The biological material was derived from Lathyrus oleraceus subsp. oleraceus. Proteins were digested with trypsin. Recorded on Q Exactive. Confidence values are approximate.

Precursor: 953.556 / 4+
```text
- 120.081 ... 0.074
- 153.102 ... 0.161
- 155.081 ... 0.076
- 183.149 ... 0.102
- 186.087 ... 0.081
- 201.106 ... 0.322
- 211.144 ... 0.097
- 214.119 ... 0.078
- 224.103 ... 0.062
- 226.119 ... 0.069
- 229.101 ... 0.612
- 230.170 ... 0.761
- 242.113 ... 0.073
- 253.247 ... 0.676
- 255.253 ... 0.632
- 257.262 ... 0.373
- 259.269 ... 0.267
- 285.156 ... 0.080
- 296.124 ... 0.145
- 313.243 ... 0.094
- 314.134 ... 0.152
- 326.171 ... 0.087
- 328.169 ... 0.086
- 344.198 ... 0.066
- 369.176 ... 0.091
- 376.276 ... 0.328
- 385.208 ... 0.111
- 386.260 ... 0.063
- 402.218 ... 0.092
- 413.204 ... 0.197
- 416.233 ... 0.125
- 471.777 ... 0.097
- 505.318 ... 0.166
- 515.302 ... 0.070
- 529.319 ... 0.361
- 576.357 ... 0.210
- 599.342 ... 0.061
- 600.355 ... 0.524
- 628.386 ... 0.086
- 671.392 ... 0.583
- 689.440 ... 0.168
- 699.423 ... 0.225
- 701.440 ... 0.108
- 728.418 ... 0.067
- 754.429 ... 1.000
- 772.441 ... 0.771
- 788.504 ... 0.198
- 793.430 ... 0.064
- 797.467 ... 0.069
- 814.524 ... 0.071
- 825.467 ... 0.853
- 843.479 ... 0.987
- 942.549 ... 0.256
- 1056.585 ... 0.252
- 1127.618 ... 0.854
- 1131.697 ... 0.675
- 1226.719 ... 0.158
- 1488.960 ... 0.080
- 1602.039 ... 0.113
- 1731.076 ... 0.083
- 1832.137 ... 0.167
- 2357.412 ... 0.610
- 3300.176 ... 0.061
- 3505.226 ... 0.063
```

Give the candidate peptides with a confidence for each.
{"[TMT6plex]-GELAATAVNAPMVPSEVLTELK[TMT6plex]PFVVLAEK[TMT6plex]": 0.99}

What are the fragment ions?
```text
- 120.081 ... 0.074 imm. F
- 153.102 ... 0.161 none
- 155.081 ... 0.076 none
- 183.149 ... 0.102 none
- 186.087 ... 0.081 int. NA
- 201.106 ... 0.322 int. PM-CO
- 211.144 ... 0.097 none
- 214.119 ... 0.078 int. VN
- 224.103 ... 0.062 none
- 226.119 ... 0.069 none
- 229.101 ... 0.612 int. PM
- 230.170 ... 0.761 whole tag
- 242.113 ... 0.073 none
- 253.247 ... 0.676 none
- 255.253 ... 0.632 none
- 257.262 ... 0.373 none
- 259.269 ... 0.267 none
- 285.156 ... 0.080 int. AVN
- 296.124 ... 0.145 int. PSE-H2O
- 313.243 ... 0.094 none
- 314.134 ... 0.152 int. PSE
- 326.171 ... 0.087 none
- 328.169 ... 0.086 int. PMV
- 344.198 ... 0.066 int. PFV
- 369.176 ... 0.091 none
- 376.276 ... 0.328 y1
- 385.208 ... 0.111 int. ELAA
- 386.260 ... 0.063 none
- 402.218 ... 0.092 none
- 413.204 ... 0.197 int. VPSE
- 416.233 ... 0.125 b2
- 471.777 ... 0.097 none
- 505.318 ... 0.166 y2
- 515.302 ... 0.070 none
- 529.319 ... 0.361 b3
- 576.357 ... 0.210 y3
- 599.342 ... 0.061 none
- 600.355 ... 0.524 b4
- 628.386 ... 0.086 none
- 671.392 ... 0.583 b5
- 689.440 ... 0.168 y4
- 699.423 ... 0.225 none
- 701.440 ... 0.108 int. TELK[TMT6plex]
- 728.418 ... 0.067 none
- 754.429 ... 1.000 b6-H2O
- 772.441 ... 0.771 b6
- 788.504 ... 0.198 y5
- 793.430 ... 0.064 none
- 797.467 ... 0.069 none
- 814.524 ... 0.071 none
- 825.467 ... 0.853 b7-H2O
- 843.479 ... 0.987 b7
- 942.549 ... 0.256 b8
- 1056.585 ... 0.252 b9
- 1127.618 ... 0.854 b10
- 1131.697 ... 0.675 y8
- 1226.719 ... 0.158 none
- 1488.960 ... 0.080 y9
- 1602.039 ... 0.113 y10
- 1731.076 ... 0.083 y11
- 1832.137 ... 0.167 y12
- 2357.412 ... 0.610 y17
- 3300.176 ... 0.061 none
- 3505.226 ... 0.063 none
```

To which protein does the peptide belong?
D-3-phosphoglycerate dehydrogenase (KIW84_065891, A0A9D4WGM7, Pisum sativum), residues 354 to 383.

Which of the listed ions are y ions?
y1, y2, y3, y4, y5, y8, y9, y10, y11, y12 and y17.

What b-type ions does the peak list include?
b2, b3, b4, b5, b6, b7, b8, b9 and b10.

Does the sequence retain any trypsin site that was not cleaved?
No.